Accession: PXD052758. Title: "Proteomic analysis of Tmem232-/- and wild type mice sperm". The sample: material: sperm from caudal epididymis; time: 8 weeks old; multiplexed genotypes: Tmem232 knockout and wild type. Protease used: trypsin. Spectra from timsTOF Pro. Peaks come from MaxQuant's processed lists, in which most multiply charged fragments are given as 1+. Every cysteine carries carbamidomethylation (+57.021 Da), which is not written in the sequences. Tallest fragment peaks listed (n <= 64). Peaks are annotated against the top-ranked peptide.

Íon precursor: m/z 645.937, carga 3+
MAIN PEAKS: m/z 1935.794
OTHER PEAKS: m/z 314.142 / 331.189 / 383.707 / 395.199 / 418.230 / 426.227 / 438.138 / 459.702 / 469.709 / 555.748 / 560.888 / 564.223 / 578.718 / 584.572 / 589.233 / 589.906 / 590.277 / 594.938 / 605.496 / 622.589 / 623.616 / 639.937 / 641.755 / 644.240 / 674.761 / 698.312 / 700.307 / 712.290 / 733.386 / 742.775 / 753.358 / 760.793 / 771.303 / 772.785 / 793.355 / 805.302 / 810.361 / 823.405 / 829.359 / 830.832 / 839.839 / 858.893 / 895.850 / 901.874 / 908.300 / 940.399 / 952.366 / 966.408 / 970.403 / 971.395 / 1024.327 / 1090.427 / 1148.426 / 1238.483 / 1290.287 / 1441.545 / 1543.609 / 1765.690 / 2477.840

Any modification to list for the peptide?
The answer is no.

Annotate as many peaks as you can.
- 395.199: b4+
- 418.230: y4+
- 589.233: y16+++
- 590.277: y6+
- 639.937: prec-H2O+++
- 698.312: b7+
- 771.303: y14++
- 810.361: y8+
- 829.359: b8+
- 830.832: y15-H2O++
- 839.839: y15++
- 952.366: y9-H2O+
- 966.408: b9+
- 970.403: y9+
- 1090.427: y10-NH3+
- 1238.483: y11+
- 1765.690: y16+
- 1935.794: prec+

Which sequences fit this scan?
AVSHTSDMHCGYGDSPSK
Confidence in the match: 99%